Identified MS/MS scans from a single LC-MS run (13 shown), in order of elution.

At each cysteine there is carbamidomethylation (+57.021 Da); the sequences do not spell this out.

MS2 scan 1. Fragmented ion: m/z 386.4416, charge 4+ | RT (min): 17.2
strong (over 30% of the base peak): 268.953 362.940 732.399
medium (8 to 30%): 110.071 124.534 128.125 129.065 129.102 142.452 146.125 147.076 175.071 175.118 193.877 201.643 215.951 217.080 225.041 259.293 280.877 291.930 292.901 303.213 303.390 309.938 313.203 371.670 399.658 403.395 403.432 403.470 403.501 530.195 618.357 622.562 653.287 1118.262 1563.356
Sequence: SSPSEVSHNTDVKR (probable)
Precursor error: -3.9 ppm | Share of listed intensity explained: 24% | Source protein: Putative signal transducing adapter molecule (Stam) (G4VN39)
Peak labels: 732.399 is y6, 147.076 is a2, 175.118 is y1, 618.357 is y5, 110.071 is imm(H), 175.071 is b2, 303.213 is y2, 201.643 is y3 2+

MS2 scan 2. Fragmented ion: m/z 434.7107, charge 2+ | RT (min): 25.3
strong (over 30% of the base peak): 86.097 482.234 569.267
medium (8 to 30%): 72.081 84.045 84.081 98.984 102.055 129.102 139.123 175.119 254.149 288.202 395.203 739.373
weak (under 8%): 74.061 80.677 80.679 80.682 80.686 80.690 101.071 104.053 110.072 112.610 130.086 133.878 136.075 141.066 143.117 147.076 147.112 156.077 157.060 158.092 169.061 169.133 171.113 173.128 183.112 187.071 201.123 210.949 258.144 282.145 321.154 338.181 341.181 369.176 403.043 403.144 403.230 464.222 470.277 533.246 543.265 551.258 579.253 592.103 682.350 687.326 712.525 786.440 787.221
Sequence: EGLSSGYR (confident)
Precursor error: -2.1 ppm | Share of listed intensity explained: 69% | Source protein: Putative histidine triad (Hit) protein (A0A3Q0KFK0)
Peak labels: 86.097 is imm(L/I), 569.267 is y5, 482.234 is y4, 395.203 is y3, 175.119 is y1, 84.045 is imm(E-H2O), 102.055 is a1, 739.373 is y7, 187.071 is b2, 169.061 is b2-H2O, 158.092 is y1-NH3, 551.258 is y5-H2O, 282.145 is b3-H2O, 136.075 is imm(Y), 338.181 is y2, 143.117 is internal GL-CO, 369.176 is b4-H2O, 682.350 is y6, 201.123 is internal LS, 173.128 is internal LS-CO, 183.112 is internal LS-H2O, 321.154 is y2-NH3, 258.144 is internal GLS, 171.113 is internal GL, 464.222 is y4-H2O

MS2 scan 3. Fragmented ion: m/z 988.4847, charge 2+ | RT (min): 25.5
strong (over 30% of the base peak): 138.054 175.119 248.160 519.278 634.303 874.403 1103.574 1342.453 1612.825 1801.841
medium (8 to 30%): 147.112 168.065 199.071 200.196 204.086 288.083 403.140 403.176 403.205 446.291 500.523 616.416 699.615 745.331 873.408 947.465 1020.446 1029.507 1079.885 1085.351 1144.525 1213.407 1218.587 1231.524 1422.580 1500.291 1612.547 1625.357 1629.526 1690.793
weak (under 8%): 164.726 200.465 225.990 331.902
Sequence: AETSNRVDDNEETIVKR (probable)
Precursor error: -2.9 ppm | Share of listed intensity explained: 25%
Peak labels: 1801.841 is b16, 175.119 is y1, 1103.574 is y9, 1218.587 is y10, 873.408 is b8, 1231.524 is b11, 616.416 is y5

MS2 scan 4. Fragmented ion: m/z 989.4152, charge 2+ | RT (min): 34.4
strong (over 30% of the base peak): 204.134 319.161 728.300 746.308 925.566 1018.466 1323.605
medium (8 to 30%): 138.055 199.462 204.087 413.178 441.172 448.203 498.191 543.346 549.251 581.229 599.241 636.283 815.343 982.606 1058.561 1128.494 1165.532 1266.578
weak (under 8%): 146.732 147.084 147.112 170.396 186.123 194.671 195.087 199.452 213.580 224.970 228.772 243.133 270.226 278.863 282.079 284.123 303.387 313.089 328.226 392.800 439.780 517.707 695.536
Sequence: NFDFMLDRMTGDSEDGK (probable)
Precursor error: -4.3 ppm | Share of listed intensity explained: 15%
Peak labels: 204.134 is y2, 319.161 is y3, 636.283 is b10 2+, 448.203 is y4, 147.112 is y1, 186.123 is y2-H2O

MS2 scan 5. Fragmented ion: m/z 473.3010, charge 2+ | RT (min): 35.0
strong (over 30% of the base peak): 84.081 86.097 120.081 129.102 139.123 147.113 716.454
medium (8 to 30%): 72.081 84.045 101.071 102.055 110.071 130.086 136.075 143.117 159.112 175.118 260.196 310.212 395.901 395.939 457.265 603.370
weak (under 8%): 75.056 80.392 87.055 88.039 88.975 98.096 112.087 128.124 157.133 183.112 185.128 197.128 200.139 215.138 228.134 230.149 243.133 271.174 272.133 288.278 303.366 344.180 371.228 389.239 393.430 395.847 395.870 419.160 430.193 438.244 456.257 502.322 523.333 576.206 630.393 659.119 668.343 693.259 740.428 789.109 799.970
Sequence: TKLTLEIK (confident)
Precursor error: -3.4 ppm | Share of listed intensity explained: 54%
Peak labels: 129.102 is y1-H2O, 86.097 is imm(L/I), 716.454 is y6, 84.081 is imm(K-NH3), 147.113 is y1, 84.045 is imm(E-H2O), 457.265 is internal LTLE, 260.196 is y2, 130.086 is y1-NH3, 603.370 is y5, 102.055 is imm(E), 344.180 is internal TLE, 230.149 is b2, 371.228 is y3-H2O, 502.322 is y4, 389.239 is y3

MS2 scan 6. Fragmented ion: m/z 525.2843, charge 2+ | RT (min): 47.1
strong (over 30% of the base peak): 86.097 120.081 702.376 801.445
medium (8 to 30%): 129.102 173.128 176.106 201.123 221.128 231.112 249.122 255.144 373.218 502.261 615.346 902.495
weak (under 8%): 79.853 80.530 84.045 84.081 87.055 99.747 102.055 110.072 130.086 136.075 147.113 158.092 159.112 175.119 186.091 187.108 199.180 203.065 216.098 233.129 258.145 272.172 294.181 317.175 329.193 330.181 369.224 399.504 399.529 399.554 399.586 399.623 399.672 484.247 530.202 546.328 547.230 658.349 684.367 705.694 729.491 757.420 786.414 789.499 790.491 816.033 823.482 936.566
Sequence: FTVSLETPR (confident)
Precursor error: -1.2 ppm | Share of listed intensity explained: 77% | Source protein: Putative macroglobulin/complement (A0A3Q0KJ08)
Peak labels: 702.376 is y6, 801.445 is y7, 86.097 is imm(L/I), 120.081 is imm(F), 615.346 is y5, 221.128 is a2, 231.112 is b2-H2O, 502.261 is y4, 902.495 is y8, 173.128 is internal TV-CO, 373.218 is y3, 249.122 is b2, 201.123 is internal TV, 255.144 is y2-NH3, 175.119 is y1, 330.181 is b3-H2O, 684.367 is y6-H2O, 102.055 is imm(E), 84.045 is imm(E-H2O), 272.172 is y2, 187.108 is internal VS, 484.247 is y4-H2O, 159.112 is internal VS-CO, 158.092 is y1-NH3

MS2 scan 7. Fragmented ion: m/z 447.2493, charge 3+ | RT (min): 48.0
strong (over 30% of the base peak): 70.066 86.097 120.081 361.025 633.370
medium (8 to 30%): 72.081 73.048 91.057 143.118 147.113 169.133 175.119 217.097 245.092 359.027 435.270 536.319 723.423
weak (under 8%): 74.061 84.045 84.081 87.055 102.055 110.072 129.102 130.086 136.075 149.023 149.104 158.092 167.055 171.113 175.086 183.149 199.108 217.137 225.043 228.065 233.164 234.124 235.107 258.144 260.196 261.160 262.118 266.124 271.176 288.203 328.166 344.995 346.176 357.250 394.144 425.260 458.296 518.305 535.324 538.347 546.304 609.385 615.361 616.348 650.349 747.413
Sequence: AGHFINEITPIK (probable)
Precursor error: -2.6 ppm | Share of listed intensity explained: 35% | Source protein: Acetyl-CoA acetyltransferase, cytosolic (A0A5K4F2Y1)
Peak labels: 120.081 is imm(F), 86.097 is imm(L/I), 70.066 is imm(P), 147.113 is y1, 129.102 is y1-H2O, 110.072 is imm(H), 84.081 is imm(K-NH3), 357.250 is y3, 87.055 is imm(N), 130.086 is y1-NH3, 84.045 is imm(E-H2O), 266.124 is b3, 102.055 is imm(E), 458.296 is y4, 74.061 is y1 2+, 260.196 is y2
Likely interfering peptide: FNPTFLR (2+, m/z 447.74): 175.119 is y1, 262.118 is b2, 288.203 is y2, 435.270 is y3, 536.319 is y4, 633.370 is y5, 747.413 is y6

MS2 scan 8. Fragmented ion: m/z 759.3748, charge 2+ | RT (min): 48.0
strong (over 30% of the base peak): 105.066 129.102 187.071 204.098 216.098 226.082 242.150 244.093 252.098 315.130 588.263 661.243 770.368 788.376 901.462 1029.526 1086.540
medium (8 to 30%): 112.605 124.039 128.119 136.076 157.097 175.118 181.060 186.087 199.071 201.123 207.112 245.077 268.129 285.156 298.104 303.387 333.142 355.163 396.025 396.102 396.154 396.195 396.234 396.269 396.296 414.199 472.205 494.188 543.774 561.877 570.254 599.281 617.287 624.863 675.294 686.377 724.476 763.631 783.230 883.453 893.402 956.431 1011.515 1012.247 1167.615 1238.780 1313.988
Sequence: SQDKESLLQGVENA (confident)
Precursor error: -1.2 ppm | Share of listed intensity explained: 64% | Source protein: Putative lung seven transmembrane receptor (A0A3Q0KSQ0)
Peak labels: 788.376 is b7, 901.462 is b8, 1086.540 is b10, 129.102 is internal GV-CO, 204.098 is y2, 187.071 is y2-NH3, 216.098 is b2, 588.263 is b5, 1029.526 is b9, 244.093 is internal QD, 770.368 is b7-H2O, 242.150 is internal LQ, 315.130 is y3-H2O, 675.294 is b6, 186.087 is y2-H2O, 883.453 is b8-H2O, 599.281 is y6-H2O, 570.254 is b5-H2O, 333.142 is y3, 1011.515 is b9-H2O, 285.156 is internal QGV, 617.287 is y6, 157.097 is internal GV, 543.774 is b10 2+, 199.071 is b2-NH3, 414.199 is y4-H2O, 472.205 is y5-NH3, 201.123 is internal SL

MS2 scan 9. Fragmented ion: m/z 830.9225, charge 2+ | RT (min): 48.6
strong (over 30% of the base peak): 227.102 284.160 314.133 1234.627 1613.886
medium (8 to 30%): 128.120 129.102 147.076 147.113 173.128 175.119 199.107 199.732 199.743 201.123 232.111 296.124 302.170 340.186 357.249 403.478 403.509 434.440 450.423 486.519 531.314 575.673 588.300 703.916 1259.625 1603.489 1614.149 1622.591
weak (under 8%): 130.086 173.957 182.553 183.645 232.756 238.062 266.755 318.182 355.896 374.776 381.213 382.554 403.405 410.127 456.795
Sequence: PESLPLENSYPSTVK (probable)
Precursor error: -3.1 ppm | Share of listed intensity explained: 40% | Source protein: Deoxyuridine 5'-triphosphate nucleotidohydrolase (G4V790)
Peak labels: 1234.627 is y11, 314.133 is b3, 227.102 is b2, 129.102 is y1-H2O, 531.314 is y5, 199.107 is a2, 340.186 is internal PLE, 296.124 is b3-H2O, 147.113 is y1, 130.086 is y1-NH3

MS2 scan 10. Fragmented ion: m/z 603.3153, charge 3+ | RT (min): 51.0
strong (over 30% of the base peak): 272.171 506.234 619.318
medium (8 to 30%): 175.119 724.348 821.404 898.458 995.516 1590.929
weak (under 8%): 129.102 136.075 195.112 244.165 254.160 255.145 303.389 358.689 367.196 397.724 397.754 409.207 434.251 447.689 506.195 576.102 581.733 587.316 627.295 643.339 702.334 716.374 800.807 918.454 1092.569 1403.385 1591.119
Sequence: RAYDIPPPPVDISDPR (confident)
Precursor error: -1.3 ppm | Share of listed intensity explained: 82% | Source protein: 2,3-bisphosphoglycerate-dependent phosphoglycerate mutase (Smp_096760, G4VJD5)
Peak labels: 619.318 is b5, 272.171 is y2, 506.234 is b4, 898.458 is y8, 995.516 is y9, 175.119 is y1, 1092.569 is y10, 136.075 is imm(Y), 587.316 is y5, 358.689 is b6 2+, 716.374 is b6, 643.339 is y12-NH3 2+, 702.334 is y6, 409.207 is internal PPVD, 627.295 is internal PVDISD, 255.145 is y2-NH3, 254.160 is y2-H2O, 195.112 is internal PP

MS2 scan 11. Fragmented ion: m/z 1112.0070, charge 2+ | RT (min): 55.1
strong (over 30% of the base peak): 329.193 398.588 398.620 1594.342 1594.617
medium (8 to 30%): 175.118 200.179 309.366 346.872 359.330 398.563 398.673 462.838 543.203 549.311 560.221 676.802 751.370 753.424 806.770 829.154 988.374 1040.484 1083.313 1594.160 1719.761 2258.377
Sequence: YKPDTNDYSVSAMSDFVQR (probable)
Precursor error: +2.0 ppm | Share of listed intensity explained: 13%
Peak labels: 1719.761 is y15, 1040.484 is y9, 751.370 is y6, 175.118 is y1, 549.311 is y4

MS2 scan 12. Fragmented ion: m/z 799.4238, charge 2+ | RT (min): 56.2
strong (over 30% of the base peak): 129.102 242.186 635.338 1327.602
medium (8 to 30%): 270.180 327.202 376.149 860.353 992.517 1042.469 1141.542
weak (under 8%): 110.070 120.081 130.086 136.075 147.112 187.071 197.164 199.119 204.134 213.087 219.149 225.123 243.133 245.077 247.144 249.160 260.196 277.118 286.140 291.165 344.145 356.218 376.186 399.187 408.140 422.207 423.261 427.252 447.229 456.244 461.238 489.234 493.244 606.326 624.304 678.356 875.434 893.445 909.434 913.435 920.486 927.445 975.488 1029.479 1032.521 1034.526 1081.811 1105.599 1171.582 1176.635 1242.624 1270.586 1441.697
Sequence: [Acetyl]-SILAHNGSAVIAMSGK (confident)
Precursor error: +2.3 ppm | Share of listed intensity explained: 37% | Source protein: Proteasome subunit beta (G4LUJ6)
Peak labels: 129.102 is y1-H2O, 992.517 is b10, 291.165 is y3, 1171.582 is y12, 110.070 is imm(H), 147.112 is y1, 356.218 is b3, 225.123 is b2-H2O, 493.244 is y5, 1034.526 is y11, 1242.624 is y13, 1105.599 is b11, 243.133 is b2, 893.445 is b9, 875.434 is b9-H2O, 1176.635 is b12, 130.086 is y1-NH3, 920.486 is y10, 204.134 is y2, 606.326 is y6, 422.207 is y4, 427.252 is b4, 975.488 is b10-NH3, 678.356 is b6, 447.229 is b9 2+

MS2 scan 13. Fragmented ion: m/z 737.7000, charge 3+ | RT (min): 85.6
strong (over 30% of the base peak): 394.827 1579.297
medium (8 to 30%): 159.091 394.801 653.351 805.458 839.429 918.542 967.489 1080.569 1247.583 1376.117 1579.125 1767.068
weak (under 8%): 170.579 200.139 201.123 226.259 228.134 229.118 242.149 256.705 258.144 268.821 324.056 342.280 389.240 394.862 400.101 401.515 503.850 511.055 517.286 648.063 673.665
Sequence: LDTETTWANVLQWYTIEK (probable)
Precursor error: -5.1 ppm | Share of listed intensity explained: 19%
Peak labels: 839.429 is y6, 1080.569 is y8, 653.351 is y5, 159.091 is imm(W), 967.489 is y7, 389.240 is y3, 229.118 is b2, 258.144 is y2-H2O, 201.123 is a2

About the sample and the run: Sample from Schistosoma mansoni. Conditions of this sample: material: esophageal fragment of adult worm; time: adult, 45 days after mouse infection. Protease: trypsin. Instrument of acquisition: Q Exactive HF.